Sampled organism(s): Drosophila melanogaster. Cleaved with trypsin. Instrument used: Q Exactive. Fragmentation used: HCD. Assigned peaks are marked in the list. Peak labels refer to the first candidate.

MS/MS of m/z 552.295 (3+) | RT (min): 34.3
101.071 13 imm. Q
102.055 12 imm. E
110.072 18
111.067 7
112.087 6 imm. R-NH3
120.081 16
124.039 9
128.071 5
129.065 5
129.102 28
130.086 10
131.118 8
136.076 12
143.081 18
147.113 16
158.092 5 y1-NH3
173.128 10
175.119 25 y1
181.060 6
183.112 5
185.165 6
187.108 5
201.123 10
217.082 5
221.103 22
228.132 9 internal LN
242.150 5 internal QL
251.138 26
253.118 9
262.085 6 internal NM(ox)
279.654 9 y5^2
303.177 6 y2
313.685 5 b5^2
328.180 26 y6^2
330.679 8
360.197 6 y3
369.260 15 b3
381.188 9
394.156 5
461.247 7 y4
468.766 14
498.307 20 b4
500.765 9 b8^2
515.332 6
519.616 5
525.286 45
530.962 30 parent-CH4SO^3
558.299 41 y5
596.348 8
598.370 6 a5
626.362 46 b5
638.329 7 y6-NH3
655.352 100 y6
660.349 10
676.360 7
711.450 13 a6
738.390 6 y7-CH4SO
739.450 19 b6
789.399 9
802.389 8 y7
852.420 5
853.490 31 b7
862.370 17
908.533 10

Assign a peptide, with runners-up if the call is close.
RIVEQLNM(ox)PPTGQR
Estimated probability: 99%

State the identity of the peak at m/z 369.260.
mz=369.260; ion=b3; description=the first 3 residues (RIV), charge 1+

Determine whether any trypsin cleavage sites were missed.
1 (after R1).